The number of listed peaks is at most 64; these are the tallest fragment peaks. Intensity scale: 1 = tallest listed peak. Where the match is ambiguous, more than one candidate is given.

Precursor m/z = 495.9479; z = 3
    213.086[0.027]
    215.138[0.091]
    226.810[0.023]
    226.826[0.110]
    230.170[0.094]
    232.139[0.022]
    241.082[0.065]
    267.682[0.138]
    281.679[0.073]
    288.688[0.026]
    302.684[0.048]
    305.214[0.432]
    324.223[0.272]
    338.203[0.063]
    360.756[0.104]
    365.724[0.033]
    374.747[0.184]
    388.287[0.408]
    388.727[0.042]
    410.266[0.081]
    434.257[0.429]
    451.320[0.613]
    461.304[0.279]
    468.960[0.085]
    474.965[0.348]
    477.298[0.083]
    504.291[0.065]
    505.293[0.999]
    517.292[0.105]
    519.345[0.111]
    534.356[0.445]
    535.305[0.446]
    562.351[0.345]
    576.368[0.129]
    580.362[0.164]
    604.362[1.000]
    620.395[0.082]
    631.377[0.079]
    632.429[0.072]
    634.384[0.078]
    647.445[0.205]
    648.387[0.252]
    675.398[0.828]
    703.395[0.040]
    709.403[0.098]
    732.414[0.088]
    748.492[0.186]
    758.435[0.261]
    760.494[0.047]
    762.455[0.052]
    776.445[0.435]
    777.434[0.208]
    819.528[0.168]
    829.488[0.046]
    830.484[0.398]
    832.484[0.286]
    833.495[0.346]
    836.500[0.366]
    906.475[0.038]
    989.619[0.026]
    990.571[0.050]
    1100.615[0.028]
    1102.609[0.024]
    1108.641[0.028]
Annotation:
| m/z | ion |
|---|---|
| 451.320 | y1 +K[TMTpro] |
| 580.362 | y2 +E |
| 709.403 | y3 +E |
| 434.257 | b1 +[TMTpro]-E |
| 535.305 | b2 +T |
| 648.387 | b3 +L |
| 777.434 | b4 +E |
| 906.475 | b5 +E |
| 562.351 | y2-H2O |
| 281.679 | y2-H2O++ |
| 517.292 | b2-H2O |
| 620.395 | a3 |
| 305.214 | cleaved tag |
Hits:
1. [TMTpro]-ETLEEEK[TMTpro] | 99%
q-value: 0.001 | Precursor neutral mass: 1484.822 Da | Order taken from the database: none

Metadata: The peptides result from digestion with trypsin. Acquisition was done on Orbitrap Fusion Lumos.